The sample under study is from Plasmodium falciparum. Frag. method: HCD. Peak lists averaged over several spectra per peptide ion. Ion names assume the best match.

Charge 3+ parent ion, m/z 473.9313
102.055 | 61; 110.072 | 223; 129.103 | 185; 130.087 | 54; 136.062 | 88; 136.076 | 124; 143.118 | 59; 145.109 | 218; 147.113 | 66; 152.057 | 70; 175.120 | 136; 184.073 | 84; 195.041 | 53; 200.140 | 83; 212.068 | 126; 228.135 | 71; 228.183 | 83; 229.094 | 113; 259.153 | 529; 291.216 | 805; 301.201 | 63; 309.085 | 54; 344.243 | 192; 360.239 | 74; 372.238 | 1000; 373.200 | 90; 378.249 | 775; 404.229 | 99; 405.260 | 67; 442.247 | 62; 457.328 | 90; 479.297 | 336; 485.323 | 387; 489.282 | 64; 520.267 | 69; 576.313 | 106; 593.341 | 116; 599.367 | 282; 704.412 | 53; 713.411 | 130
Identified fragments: y1+ +K[iTRAQ4plex] = 291.216, y2+ +S = 378.249, y3+ +T = 479.297, y4+ +N = 593.341, b1+ +[iTRAQ4plex]-N = 259.153, b2+ +I = 372.238, b3+ +I = 485.323, b4+ +N = 599.367, b5+ +N = 713.411, y2-H2O+ = 360.239, y4-NH3+ = 576.313, a2+ = 344.243, a3+ = 457.328, internal IN-CO = 200.140, internal IN = 228.135, internal NN = 229.094, tag ion = 145.109
Interpretation: [iTRAQ4plex]-NIINNNNTSK[iTRAQ4plex] [99%]
Modified residues: an iTRAQ 4-plex tag on the N-terminus and an iTRAQ 4-plex tag on K10
Elemental formula: C53[13C]6H102N18[15N]2O20
Matched intensity: 72%